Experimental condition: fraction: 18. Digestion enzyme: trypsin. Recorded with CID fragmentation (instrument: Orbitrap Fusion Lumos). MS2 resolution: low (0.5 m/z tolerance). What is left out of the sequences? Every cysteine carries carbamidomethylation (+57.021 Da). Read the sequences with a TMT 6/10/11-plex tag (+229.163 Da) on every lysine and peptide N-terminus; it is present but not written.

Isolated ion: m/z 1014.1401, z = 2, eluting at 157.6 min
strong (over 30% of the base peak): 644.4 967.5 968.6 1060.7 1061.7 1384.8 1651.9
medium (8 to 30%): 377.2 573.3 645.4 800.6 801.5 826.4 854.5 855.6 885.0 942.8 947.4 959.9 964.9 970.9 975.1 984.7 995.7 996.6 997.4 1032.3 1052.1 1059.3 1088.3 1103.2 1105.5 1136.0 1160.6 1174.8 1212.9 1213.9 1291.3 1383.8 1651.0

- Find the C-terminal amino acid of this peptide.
  Lysine [K].

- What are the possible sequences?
  FPVAPLIPYPLITK 99%

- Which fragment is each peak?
  377.2 → b1
573.3 → b3
644.4 → b4
800.6 → y5
801.5 → y5 isotope
826.4 → a6 or y13^2+
854.5 → b6
967.5 → b7
1060.7 → y7
1383.8 → y10
1651.0 → y13
1651.9 → b13

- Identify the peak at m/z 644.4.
  The peak at m/z 644.4 belongs to b4, i.e. the first 4 residues (FPVA), charge 1+.